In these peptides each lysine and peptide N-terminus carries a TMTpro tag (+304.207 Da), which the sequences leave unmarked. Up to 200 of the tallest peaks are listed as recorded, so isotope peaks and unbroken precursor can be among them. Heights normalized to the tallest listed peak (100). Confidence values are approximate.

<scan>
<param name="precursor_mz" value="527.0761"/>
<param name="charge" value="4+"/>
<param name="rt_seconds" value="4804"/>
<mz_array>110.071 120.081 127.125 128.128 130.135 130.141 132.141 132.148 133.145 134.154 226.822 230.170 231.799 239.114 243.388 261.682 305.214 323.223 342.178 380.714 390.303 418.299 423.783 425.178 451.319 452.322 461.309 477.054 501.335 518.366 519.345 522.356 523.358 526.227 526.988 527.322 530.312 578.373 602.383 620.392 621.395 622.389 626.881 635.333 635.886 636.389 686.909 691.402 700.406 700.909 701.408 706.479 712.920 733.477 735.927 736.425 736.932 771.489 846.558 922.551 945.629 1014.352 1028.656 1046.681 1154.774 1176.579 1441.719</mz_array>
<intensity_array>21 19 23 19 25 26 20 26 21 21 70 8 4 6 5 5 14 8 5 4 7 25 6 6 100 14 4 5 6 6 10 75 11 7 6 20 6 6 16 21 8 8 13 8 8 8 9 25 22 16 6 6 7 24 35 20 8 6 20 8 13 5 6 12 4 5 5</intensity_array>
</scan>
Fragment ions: 451.319 -> y1, 522.356 -> y2, 261.682 -> y2^2+, 706.479 -> y4, 922.551 -> y6, 530.312 -> y7^2+, 686.909 -> y10^2+, 418.299 -> b1, 519.345 -> b2, 620.392 -> b3, 733.477 -> b4, 846.558 -> b5, 945.629 -> b6, 1046.681 -> b7, 635.886 -> b9^2+, 700.406 -> b10^2+, 735.927 -> b11^2+, 501.335 -> b2-H2O, 602.383 -> b3-H2O, 626.881 -> b9-H2O^2+, 691.402 -> b10-H2O^2+, 390.303 -> a1, 239.114 -> internal TH, 425.178 -> internal HSEA, 110.071 -> immonium H, 305.214 -> cleaved tag, 127.125 -> reporter ion, 128.128 -> reporter ion, 130.135 -> reporter ion, 130.141 -> reporter ion, 132.141 -> reporter ion, 132.148 -> reporter ion, 133.145 -> reporter ion, 134.154 -> reporter ion, 452.322 -> y1 iso1, 523.358 -> y2 iso1, 621.395 -> b3 iso1, 636.389 -> b9^2+ iso1, 700.909 -> b10^2+ iso1, 701.408 -> b10^2+ iso2, 736.425 -> b11^2+ iso1, 736.932 -> b11^2+ iso2
Possible peptides: {"ITTLLVTHSEALAK": "65%", "ITTILVTHSEALAK": "30%"}
The sequence fits with Ile and with Leu.

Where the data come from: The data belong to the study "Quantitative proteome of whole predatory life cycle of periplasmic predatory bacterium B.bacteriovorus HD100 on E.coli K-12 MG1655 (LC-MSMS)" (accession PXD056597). The sample was sourced from Bdellovibrio bacteriovorus HD100. Sample details: strain: HD100 and K-12 MG1655; material: cell pellet; genotype: wild type; medium: Ca/HEPES buffer. Digestion was done with trypsin. The instrument used was Orbitrap Fusion Lumos.